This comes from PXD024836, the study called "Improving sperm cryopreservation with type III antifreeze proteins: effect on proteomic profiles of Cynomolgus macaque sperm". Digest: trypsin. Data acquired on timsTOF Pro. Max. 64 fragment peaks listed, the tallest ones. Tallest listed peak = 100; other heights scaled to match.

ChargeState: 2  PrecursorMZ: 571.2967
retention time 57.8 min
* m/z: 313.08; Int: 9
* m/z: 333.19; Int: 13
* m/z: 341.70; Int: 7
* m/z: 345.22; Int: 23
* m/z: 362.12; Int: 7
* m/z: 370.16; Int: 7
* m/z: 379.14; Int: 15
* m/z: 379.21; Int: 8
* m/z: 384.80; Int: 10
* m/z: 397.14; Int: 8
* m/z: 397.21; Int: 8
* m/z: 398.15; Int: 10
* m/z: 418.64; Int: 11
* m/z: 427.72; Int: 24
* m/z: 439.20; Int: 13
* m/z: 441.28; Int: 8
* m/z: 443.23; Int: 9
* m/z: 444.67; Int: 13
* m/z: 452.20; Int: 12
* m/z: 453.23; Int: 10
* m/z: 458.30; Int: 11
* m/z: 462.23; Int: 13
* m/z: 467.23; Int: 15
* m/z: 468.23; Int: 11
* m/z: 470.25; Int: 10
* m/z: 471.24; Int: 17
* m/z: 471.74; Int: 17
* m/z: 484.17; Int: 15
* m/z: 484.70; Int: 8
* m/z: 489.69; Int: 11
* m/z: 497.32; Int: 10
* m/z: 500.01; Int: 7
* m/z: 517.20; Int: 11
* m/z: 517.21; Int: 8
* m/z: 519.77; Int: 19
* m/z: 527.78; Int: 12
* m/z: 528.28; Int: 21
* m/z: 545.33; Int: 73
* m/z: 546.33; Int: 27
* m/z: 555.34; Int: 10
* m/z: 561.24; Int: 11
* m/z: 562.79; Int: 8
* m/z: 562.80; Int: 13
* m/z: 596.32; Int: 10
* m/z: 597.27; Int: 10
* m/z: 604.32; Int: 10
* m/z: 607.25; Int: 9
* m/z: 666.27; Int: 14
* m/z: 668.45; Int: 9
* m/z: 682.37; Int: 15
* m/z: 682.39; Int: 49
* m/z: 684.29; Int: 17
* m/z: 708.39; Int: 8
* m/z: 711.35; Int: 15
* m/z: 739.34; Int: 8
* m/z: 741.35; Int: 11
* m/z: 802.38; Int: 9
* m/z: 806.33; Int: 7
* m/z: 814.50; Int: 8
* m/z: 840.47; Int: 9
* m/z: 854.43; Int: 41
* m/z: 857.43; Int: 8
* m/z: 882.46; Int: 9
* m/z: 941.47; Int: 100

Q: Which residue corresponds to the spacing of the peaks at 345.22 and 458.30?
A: Between the peaks lies a gap of 113.08, matching leucine or isoleucine (L/I), for which the residue mass is 113.08.

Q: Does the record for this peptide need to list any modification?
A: The answer is no.

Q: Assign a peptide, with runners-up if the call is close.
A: SLSGDHSIIGR, 99%

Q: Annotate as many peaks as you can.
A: 941.47 -> y9, 545.33 -> y5, 682.39 -> y6, 854.43 -> y8, 427.72 -> y8 2+, 345.22 -> y3, 471.74 -> y9 2+ iso1, 471.24 -> y9 2+, 684.29 -> b7, 666.27 -> b7-H2O, 333.19 -> y6-NH3 2+, 462.23 -> y9-H2O 2+, 527.78 -> y10 2+, 458.30 -> y4, 597.27 -> b6, 562.79 -> precursor-NH3 2+, 397.14 -> SGDH internal, 441.28 -> y4-NH3, 341.70 -> y6 2+